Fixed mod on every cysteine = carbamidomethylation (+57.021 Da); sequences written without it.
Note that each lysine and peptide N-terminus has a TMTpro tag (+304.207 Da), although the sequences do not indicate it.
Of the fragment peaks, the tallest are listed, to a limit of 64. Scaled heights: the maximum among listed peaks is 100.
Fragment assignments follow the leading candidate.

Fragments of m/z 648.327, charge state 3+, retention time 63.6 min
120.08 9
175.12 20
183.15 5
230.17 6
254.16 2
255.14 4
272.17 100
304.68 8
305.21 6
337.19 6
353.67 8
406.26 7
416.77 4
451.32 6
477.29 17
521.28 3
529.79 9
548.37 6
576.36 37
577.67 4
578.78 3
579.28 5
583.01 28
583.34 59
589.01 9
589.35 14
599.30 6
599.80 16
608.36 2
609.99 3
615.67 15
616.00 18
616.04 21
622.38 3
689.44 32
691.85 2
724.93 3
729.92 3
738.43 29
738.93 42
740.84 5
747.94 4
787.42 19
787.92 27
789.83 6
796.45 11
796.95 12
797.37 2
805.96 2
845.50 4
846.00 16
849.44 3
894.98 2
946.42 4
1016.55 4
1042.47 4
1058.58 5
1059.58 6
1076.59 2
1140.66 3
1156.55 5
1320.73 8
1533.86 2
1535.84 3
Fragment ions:
y(1) +R 175.12
y(2) +P 272.17
y(5)++ +PRT(ph) 353.67
b(1) +T 406.26
b(2) +A 477.29
b(3) +V 576.36
b(4) +I 689.44
y(2)-H2O 254.16
y(2)-NH3 255.14
y(5)-H3PO4 608.36
y(5)-H3PO4++ 304.68
y(8)-H3PO4 946.42
y(10)-H3PO4 1156.55
y(10)-H3PO4++ 578.78
b(12)-H3PO4++ 787.42
a(3) 548.37
precursor-H3PO4+++ 615.67
tag ion 305.21
precursor-H3PO4+++ M+1 616.00
b(12)-H3PO4++ M+1 787.92
Putative peptide: TAVIPINGS(ph)PRT(ph)PR
Certainty: secure
PTMs: phosphorylation on S9 and phosphorylation on T12; Elemental formula: C72[13C]7H138N22[15N]2O28P2; Calculated mass: 1941.9763 Da; Share of listed intensity explained: 46%; Cleavages seen: 7 of 13; Observed mass: 1941.959 Da; Order taken from the database: P5-S9, P10-T12

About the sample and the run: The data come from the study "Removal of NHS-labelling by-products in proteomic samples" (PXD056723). Species listed for the study: Homo sapiens and Bos taurus. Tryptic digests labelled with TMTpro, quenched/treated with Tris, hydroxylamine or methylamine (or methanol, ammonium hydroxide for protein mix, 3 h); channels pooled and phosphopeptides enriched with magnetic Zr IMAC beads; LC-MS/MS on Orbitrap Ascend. Conditions of this sample: strain: Expi293; material: cell line tryptic peptides; treatment: pooled quench conditions; extract: phosphopeptide enriched (Zr IMAC); pooled channels: Tris, hydroxylamine, methylamine quench. Peptides were produced with trypsin as the protease. Acquisition: HCD on Orbitrap Ascend.